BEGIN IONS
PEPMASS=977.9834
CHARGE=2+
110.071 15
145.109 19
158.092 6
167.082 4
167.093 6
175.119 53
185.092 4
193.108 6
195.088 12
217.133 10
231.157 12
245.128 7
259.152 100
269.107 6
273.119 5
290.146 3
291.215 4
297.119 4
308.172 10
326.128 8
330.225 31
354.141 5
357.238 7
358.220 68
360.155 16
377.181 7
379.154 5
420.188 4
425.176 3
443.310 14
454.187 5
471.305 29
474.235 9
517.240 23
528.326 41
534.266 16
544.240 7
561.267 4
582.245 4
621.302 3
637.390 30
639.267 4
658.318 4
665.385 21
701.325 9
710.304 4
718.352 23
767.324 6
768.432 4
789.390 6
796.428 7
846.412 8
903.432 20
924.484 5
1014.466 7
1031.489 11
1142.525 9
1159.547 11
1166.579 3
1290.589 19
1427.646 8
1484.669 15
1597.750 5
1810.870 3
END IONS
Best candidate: [+144.1021]-NVLGHMQQGGAPSPFDR
Estimated confidence: secure
Runners-up: none
Modified residues: an iTRAQ 4-plex tag on the N-terminus
Molecular formula: C81[13C]3H131N26[15N]O25S
Theoretical neutral mass: 1953.9601 Da
Mass error: -4.0 ppm
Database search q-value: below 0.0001
Protein match: ATP-dependent 6-phosphofructokinase, platelet type (Pfkp, Q9WUA3)
Organism: Mus musculus
Measured neutral mass: 1953.952 Da
Fragment assignments:
b1	259.152
b2	358.220
y1	175.119
b4	528.326
a2	330.225
a5	637.390
b3	471.305
y4-NH3	517.240
y6	718.352
b5	665.385
y9	903.432
y12	1290.589
cleaved tag	145.109
y4	534.266
internal PFD	360.155
immonium H	110.071
y14	1484.669
a3	443.310
internal GH	195.088
a1	231.157
y11	1159.547
y10	1031.489
internal LGH	308.172
internal PF-CO	217.133
y6-NH3	701.325
y11-NH3	1142.525
internal GHM	326.128
y8	846.412
y13	1427.646
internal PSPFD	544.240
internal PF	245.128
y10-NH3	1014.466
b6	796.428
internal HM	269.107
y7	789.390
y1-NH3	158.092
internal GH-CO	167.093
y15	1597.750
b7	924.484
internal GHMQ	454.187
y2-NH3	273.119
a6	768.432
y3-NH3	420.188
internal PS-H2O	167.082
internal PS	185.092
y2	290.146
y5	621.302
b10	1166.579

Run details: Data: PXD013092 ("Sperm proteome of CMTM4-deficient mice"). Organism: Mus musculus. Recorded for this sample: material: sperm; itraq mix: Cmtm4 knockout and wild type. Cleavage enzyme: trypsin. The measurements were made on Q Exactive.